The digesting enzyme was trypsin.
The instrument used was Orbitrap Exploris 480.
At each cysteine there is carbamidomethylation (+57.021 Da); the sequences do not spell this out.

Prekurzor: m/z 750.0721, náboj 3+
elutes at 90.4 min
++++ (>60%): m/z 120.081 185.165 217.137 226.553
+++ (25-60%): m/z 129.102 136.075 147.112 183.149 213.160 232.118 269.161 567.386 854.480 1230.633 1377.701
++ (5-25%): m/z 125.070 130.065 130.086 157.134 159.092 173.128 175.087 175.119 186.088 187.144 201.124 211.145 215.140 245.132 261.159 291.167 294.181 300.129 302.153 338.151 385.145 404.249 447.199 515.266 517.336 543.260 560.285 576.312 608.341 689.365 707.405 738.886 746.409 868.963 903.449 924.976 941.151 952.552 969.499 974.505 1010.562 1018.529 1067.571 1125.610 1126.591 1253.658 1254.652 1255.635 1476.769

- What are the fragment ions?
  - 147.112: y1+ +K
- 291.167: y3+ +GS
- 404.249: y4+ +I
- 517.336: y5+ +I
- 952.552: y9+
- 1067.571: y10+ +D
- 1230.633: y11+ +Y
- 1377.701: y12+ +F
- 689.365: y12++
- 1476.769: y13+ +V
- 738.886: y13++
- 868.963: y15++ +FL
- 1018.529: y18++ +GNQ
- 213.160: b2+ +IV
- 129.102: y1-H2O+
- 130.086: y1-NH3+
- 854.480: b8-NH3+
- 185.165: a2+
- 300.129: int GNQ
- 447.199: int GNQF
- 120.081: immonium F
- 136.075: immonium Y

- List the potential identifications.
  IVGNQFLVFYDGSKYIIGSK
Estimated confidence: confident

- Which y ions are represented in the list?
  y1, y3, y4, y5, y9, y10, y11, y12, y13, y15 and y18.